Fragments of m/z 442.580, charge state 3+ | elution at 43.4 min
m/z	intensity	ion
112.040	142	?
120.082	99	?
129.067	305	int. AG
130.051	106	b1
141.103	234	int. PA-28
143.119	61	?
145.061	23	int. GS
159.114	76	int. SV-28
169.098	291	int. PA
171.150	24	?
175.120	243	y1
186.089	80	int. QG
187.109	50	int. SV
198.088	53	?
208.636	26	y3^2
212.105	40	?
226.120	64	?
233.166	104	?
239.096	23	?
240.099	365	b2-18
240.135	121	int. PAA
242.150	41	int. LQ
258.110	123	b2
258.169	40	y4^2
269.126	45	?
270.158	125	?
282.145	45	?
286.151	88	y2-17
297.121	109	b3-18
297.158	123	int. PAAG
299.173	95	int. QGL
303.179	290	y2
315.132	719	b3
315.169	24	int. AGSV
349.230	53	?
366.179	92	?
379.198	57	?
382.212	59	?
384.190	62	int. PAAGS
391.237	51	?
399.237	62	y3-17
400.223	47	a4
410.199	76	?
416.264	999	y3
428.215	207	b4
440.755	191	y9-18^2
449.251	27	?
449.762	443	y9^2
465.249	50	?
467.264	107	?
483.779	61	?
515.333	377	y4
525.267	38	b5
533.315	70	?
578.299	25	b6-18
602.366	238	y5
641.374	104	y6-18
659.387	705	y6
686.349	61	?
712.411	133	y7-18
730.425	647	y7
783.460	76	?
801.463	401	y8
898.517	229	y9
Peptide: (+42.01)-SQGLPAAGSVLQR (0.99)
Modified residues: acetylation on the N-terminus; Formula: C56H96N18O19; Calculated mass: 1324.7099 Da; Bonds covered: 12 of 12; Protein match: Basic leucine zipper transcriptional factor ATF-like 3 (BATF3, Q9NR55); Protein's organism: Homo sapiens; Observed mass: 1324.718 Da

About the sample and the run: In terms of species, the sample is from Homo sapiens. Cleaved with trypsin. Fragmentation | HCD.